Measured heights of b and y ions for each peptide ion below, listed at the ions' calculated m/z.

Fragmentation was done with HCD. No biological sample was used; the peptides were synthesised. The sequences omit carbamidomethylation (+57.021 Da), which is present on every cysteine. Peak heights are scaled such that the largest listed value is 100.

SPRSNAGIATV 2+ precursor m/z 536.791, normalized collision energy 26
118.086 | 23.8 y_1
219.134 | 94.2 y_2
290.171 | 19.8 y_3
335.667 | 5.0 b_7++
392.209 | 23.9 b_8++
427.728 | 21.9 b_9++
428.225 | 21.3 b_4
478.251 | 25.5 b_10++
613.305 | 5.6 b_6
670.327 | 30.4 b_7
783.411 | 70.7 b_8
854.448 | 100.0 b_9
955.496 | 20.9 b_10

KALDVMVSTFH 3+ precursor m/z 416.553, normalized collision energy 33
156.077 | 100.0 y_1
200.139 | 1.6 b_2
202.600 | 0.3 y_3++
246.116 | 0.7 y_4++
295.650 | 0.7 y_5++
303.145 | 23.0 y_2
313.223 | 7.1 b_3
404.193 | 7.5 y_3
428.250 | 15.3 b_4
491.225 | 26.4 y_4
527.319 | 28.6 b_5
590.293 | 11.5 y_5
658.359 | 10.9 b_6
721.334 | 1.2 y_6
757.428 | 0.6 b_7

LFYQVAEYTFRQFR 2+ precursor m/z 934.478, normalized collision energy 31
175.119 | 99.3 y_1
261.160 | 88.4 b_2
322.187 | 16.9 y_2
424.223 | 35.2 b_3
450.246 | 33.9 y_3
509.267 | 67.0 y_7++
552.282 | 48.6 b_4
573.788 | 9.1 y_8++
606.347 | 7.1 y_4
609.307 | 14.1 y_9++
651.350 | 37.4 b_5
658.841 | 20.7 y_10++
722.387 | 9.9 b_6
722.870 | 33.1 y_11++
804.402 | 100.0 y_12++
851.430 | 14.7 b_7
854.463 | 9.6 y_6
877.936 | 31.0 y_13++
1017.526 | 43.3 y_7
1146.569 | 8.1 y_8
1217.606 | 34.1 y_9
1316.675 | 17.0 y_10
1418.710 | 13.0 b_11
1444.733 | 7.1 y_11
1546.769 | 8.3 b_12
1693.837 | 32.5 b_13

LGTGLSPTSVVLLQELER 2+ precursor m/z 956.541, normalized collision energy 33
171.113 | 3.3 b_2
175.119 | 15.6 y_1
329.182 | 10.1 b_4
417.246 | 5.2 y_3
529.298 | 4.0 b_6
674.347 | 13.5 y_5
787.431 | 12.2 y_6
900.515 | 17.7 y_7
999.583 | 27.1 y_8
1098.652 | 5.0 y_9
1185.684 | 13.4 y_10
1383.784 | 100.0 y_12
1470.816 | 17.1 y_13

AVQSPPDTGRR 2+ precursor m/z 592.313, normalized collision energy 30
171.113 | 15.8 b_2
175.119 | 34.3 y_1
299.171 | 31.9 b_3
386.203 | 20.9 b_4
399.714 | 80.8 y_7++
443.230 | 24.8 y_8++
483.256 | 3.5 b_5
489.289 | 100.0 y_4
507.260 | 44.7 y_9++
556.794 | 12.8 y_10++
695.336 | 14.7 b_7
701.369 | 13.6 y_6
798.422 | 36.9 y_7
885.454 | 19.4 y_8
1009.506 | 13.3 b_10
1013.512 | 4.1 y_9

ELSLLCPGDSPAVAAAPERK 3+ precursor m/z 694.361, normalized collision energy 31
147.113 | 3.4 y_1
243.134 | 9.4 b_2
265.158 | 1.4 y_4++
300.677 | 0.7 y_5++
303.214 | 2.4 y_2
330.166 | 11.3 b_3
336.195 | 0.9 y_6++
371.714 | 1.7 y_7++
421.248 | 1.3 y_8++
432.257 | 0.9 y_3
443.250 | 7.3 b_4
505.293 | 3.5 y_10++
529.309 | 15.0 y_4
548.809 | 4.6 y_11++
556.334 | 3.9 b_5
600.346 | 11.1 y_5
634.833 | 4.4 y_13++
671.383 | 11.8 y_6
683.360 | 100.0 y_14++
716.365 | 3.6 b_6
742.421 | 17.3 y_7
763.375 | 49.4 y_15++
819.917 | 9.5 y_16++
841.489 | 4.1 y_8
870.439 | 0.9 b_8
876.459 | 3.2 y_17++
912.526 | 2.2 y_9
919.975 | 6.1 y_18++
1009.579 | 9.3 y_10
1072.498 | 1.1 b_10
1096.611 | 5.1 y_11
1211.638 | 1.2 y_12
1240.588 | 2.3 b_12
1268.659 | 1.5 y_13
1365.712 | 6.9 y_14

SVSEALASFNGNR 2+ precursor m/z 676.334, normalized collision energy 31
175.119 | 5.9 y_1
187.108 | 27.2 b_2
274.140 | 11.2 b_3
289.162 | 1.7 y_2
346.183 | 8.7 y_3
383.186 | 4.9 y_7++
403.182 | 4.4 b_4
460.226 | 10.8 y_4
474.219 | 8.9 b_5
583.283 | 0.4 y_11++
587.304 | 2.7 b_6
607.295 | 21.4 y_5
658.341 | 3.0 b_7
694.327 | 69.6 y_6
745.373 | 0.7 b_8
765.364 | 100.0 y_7
878.448 | 58.9 y_8
949.485 | 39.4 y_9
1078.528 | 11.3 y_10
1165.560 | 30.1 y_11

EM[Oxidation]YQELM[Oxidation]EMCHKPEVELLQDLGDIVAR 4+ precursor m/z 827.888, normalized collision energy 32
175.119 | 12.5 y_1
246.156 | 7.3 y_2
277.085 | 15.7 b_2
345.224 | 16.4 y_3
372.224 | 1.7 y_7++
440.149 | 3.6 b_3
458.309 | 29.0 y_4
493.767 | 2.6 y_9++
568.207 | 1.8 b_4
573.336 | 18.3 y_5
630.357 | 100.0 y_6
697.250 | 2.7 b_5
743.441 | 31.0 y_7
810.334 | 1.2 b_6
858.468 | 48.0 y_8
986.527 | 26.1 y_9
1099.611 | 7.1 y_10
1105.467 | 2.7 b_17++
1162.009 | 1.8 b_18++
1283.552 | 4.1 b_20++

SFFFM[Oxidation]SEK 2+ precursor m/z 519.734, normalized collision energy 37
147.113 | 39.4 y_1
235.108 | 80.8 b_2
276.155 | 19.4 y_2
363.187 | 82.4 y_3
402.683 | 2.0 y_6++
510.223 | 65.2 y_4
657.291 | 97.7 y_5
804.360 | 100.0 y_6

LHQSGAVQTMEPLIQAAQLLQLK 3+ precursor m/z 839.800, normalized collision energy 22
147.113 | 17.3 y_1
251.150 | 7.0 b_2
260.197 | 29.2 y_2
388.255 | 52.0 y_3
411.217 | 3.2 b_8++
461.741 | 23.3 b_9++
501.340 | 32.0 y_4
506.811 | 12.4 y_9++
527.261 | 13.7 b_10++
563.353 | 15.4 y_10++
591.782 | 43.9 b_11++
594.299 | 6.5 b_6
614.424 | 17.8 y_5
640.309 | 21.6 b_12++
668.422 | 100.0 y_12++
693.368 | 19.1 b_7
696.851 | 31.5 b_13++
742.482 | 25.6 y_6
753.393 | 27.6 b_14++
813.519 | 51.8 y_7
817.422 | 15.6 b_15++
821.426 | 33.5 b_8
852.941 | 25.0 b_16++
884.556 | 52.1 y_8
888.459 | 6.3 b_17++
922.474 | 12.0 b_9
952.488 | 12.2 b_18++
1009.030 | 12.2 b_19++
1012.615 | 68.4 y_9
1053.515 | 12.2 b_10
1065.572 | 12.0 b_20++
1182.557 | 57.1 b_11
1238.783 | 4.9 y_11
1335.836 | 51.5 y_12
1392.694 | 7.7 b_13
1464.878 | 8.7 y_13
1505.778 | 7.6 b_14

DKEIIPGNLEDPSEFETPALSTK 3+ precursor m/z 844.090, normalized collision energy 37
147.113 | 16.8 y_1
244.129 | 24.9 b_2
248.160 | 16.7 y_2
308.687 | 4.8 y_6++
335.193 | 51.9 y_3
359.211 | 1.2 y_7++
373.172 | 43.8 b_3
448.277 | 24.0 y_4
486.256 | 65.4 b_4
490.774 | 0.7 b_9++
519.314 | 7.5 y_5
599.340 | 35.7 b_5
616.366 | 100.0 y_6
653.830 | 3.4 y_12++
696.393 | 1.2 b_6
717.414 | 30.6 y_7
753.414 | 2.2 b_7
846.457 | 15.0 y_8
867.457 | 6.4 b_8
966.465 | 1.1 y_18++
980.541 | 1.7 b_9
993.525 | 17.5 y_9
1109.584 | 1.4 b_10
1122.568 | 6.8 y_10
1192.579 | 1.6 b_22++
1209.600 | 8.2 y_11
1224.611 | 2.9 b_11
1306.652 | 15.3 y_12
1421.679 | 3.2 y_13
1550.722 | 1.2 y_14

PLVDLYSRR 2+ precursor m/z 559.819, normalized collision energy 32
175.119 | 93.1 y_1
211.144 | 96.0 b_2
310.213 | 17.3 b_3
347.703 | 100.0 y_5++
418.252 | 10.6 y_3
425.239 | 49.3 b_4
454.751 | 38.8 y_7++
511.293 | 39.7 y_8++
581.315 | 15.8 y_4
694.399 | 41.9 y_5
809.426 | 15.8 y_6
908.495 | 31.4 y_7
944.520 | 33.7 b_8
1021.579 | 9.6 y_8